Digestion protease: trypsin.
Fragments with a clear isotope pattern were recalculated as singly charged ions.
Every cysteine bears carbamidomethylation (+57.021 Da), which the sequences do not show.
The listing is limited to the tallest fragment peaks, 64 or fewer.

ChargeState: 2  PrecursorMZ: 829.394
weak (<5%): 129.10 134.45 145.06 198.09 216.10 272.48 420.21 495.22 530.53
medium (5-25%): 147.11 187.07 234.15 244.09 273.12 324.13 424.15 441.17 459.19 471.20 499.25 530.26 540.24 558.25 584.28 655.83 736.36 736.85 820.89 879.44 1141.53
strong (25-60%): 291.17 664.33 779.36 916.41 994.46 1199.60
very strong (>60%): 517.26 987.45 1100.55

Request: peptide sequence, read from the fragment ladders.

From precursor m/z 829.394 and charge 2+, the neutral mass comes to 1656.773 Da.

Reading the y ions from the C-terminus, with water plus a proton (19.018) as the start:
y1 147.11: +128.09 = K
y2 234.15: +87.04 = S
y3 291.17: +57.02 = G
y4 420.21: +129.04 = E
y5 517.26: +97.05 = P
y6 664.33: +147.07 = F
y7 779.36: +115.03 = D
y8 916.41: +137.05 = H
y9 987.45: +71.04 = A
y10 1100.55: +113.10 = L/I
y11 1199.60: +99.05 = V
From the last y ion to the whole peptide (MH+): 458.18 = an unresolved gap

The b series goes from the N-terminus, and its starting value is a proton (1.007):
b? 187.07: +186.06 = maybe W, or A + D, or E + G; order not shown
b? 244.09: +57.02 = G
b? 459.19: +215.10 = maybe N + T, or Q + S; order not shown
b? 558.25: +99.06 = V
b? 879.44: +321.19 = an unresolved gap
b? 994.46: +115.02 = D
b? 1141.53: +147.07 = F

The steps fix {186.06}G{215.10}VLAHDFPEGSK, where a mass stands for residues that they leave open. L = Leu or Ile.

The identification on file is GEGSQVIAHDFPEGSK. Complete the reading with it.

The gap of 186.06 is GE, calculated 186.064.
The gap of 215.10 is SQ, calculated 215.091.
The peptide's calculated mass is 1656.774 Da.

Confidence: 99%
Ions assigned:
- y1-H2O, 129.10
- internal GS, 145.06
- y1, 147.11
- b2, 187.07
- a3, 216.10
- y2, 234.15
- b3, 244.09
- internal GSQ, 273.12
- y3, 291.17
- internal AHD, 324.13
- y4, 420.21
- b5-H2O, 441.17
- b5, 459.19
- y5-H2O, 499.25
- y5, 517.26
- b6-H2O, 540.24
- b6, 558.25
- y12-NH3^2, 655.83
- y6, 664.33
- y14^2, 736.36
- y7, 779.36
- p-NH3^2, 820.89
- b9, 879.44
- y8, 916.41
- y9, 987.45
- b10, 994.46
- y10, 1100.55
- b11, 1141.53
- y11, 1199.60